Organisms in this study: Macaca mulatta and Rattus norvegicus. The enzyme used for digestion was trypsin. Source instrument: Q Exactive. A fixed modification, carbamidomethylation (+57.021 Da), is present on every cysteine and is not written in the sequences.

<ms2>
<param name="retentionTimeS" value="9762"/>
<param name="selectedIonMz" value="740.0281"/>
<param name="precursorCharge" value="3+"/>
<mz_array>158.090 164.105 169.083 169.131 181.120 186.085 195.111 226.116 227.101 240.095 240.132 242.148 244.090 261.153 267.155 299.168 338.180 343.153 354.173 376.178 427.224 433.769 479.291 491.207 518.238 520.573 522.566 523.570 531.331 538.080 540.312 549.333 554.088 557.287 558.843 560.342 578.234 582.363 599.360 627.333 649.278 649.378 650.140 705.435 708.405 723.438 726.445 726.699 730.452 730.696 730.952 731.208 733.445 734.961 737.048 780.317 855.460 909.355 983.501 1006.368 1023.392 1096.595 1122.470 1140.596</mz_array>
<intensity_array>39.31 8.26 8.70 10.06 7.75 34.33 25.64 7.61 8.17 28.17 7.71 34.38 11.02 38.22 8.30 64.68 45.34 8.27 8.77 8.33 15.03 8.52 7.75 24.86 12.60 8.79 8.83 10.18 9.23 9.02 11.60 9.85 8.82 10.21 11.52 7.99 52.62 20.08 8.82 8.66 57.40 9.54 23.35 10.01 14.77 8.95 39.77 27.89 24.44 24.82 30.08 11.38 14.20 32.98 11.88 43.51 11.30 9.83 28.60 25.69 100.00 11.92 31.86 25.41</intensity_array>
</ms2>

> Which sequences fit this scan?
NAIQLSVEQLVNEMASDDNK (prob. 0.99)

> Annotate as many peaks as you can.
y9 at 1023.392, b3 at 299.168, y6 at 649.278, y5 at 578.234, y7 at 780.317, a2 at 158.090, y2 at 261.153, internal IQ at 242.148, b2 at 186.085, y10 at 1122.470, b9 at 983.501, y9-NH3 at 1006.368, y4 at 491.207, b4 at 427.224, b7-H2O at 708.405, b10 at 1096.595, b5 at 540.312, b8 at 855.460, internal NE at 244.090, y8 at 909.355, b6 at 627.333, y3 at 376.178

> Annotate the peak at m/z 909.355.
The peak at m/z 909.355 is assigned to y8, which represents the last 8 residues (EMASDDNK), charge 1+.

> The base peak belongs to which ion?
The identity of the m/z 1023.392 peak is y9: the last 9 residues (NEMASDDNK), charge 1+.

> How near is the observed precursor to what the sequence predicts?
Calculated m/z 740.0267 implies an error of +1.9 ppm.